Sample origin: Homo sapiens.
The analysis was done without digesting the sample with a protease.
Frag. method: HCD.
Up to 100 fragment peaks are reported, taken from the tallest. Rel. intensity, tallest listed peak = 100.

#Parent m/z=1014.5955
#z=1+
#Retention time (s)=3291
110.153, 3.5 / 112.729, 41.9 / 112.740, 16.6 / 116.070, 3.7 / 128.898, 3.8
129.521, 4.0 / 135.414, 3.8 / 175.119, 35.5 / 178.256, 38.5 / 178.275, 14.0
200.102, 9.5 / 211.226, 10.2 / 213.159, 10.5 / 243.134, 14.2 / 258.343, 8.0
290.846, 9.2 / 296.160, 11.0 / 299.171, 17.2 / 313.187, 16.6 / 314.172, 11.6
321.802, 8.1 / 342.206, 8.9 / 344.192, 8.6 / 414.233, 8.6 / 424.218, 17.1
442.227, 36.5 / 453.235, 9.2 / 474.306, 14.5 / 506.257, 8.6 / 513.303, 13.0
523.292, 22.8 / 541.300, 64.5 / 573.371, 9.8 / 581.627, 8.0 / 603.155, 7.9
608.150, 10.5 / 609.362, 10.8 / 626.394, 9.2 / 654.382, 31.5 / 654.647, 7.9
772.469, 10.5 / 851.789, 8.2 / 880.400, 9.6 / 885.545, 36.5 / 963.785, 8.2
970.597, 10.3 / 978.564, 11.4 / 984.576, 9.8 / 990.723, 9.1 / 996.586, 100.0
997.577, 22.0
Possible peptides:
#1 ELAQVIVSR | 99%
Formula: C44H79N13O14
Precursor error: +1.3 ppm
Matched intensity: 60%
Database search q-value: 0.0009
Protein's organism: Homo sapiens
Order taken from the database: V7-S8
Ion assignments: 996.586: precursor-H2O, 541.300: b5, 885.545: y8, 442.227: b4, 175.119: y1, 654.382: b6, 523.292: b5-H2O, 997.577: precursor-NH3, 299.171: int AQV, 424.218: b4-H2O, 313.187: int LAQ, 474.306: y4, 243.134: b2, 513.303: a5, 314.172: b3, 213.159: int VI, 772.469: y7, 573.371: y5, 200.102: int AQ, 414.233: a4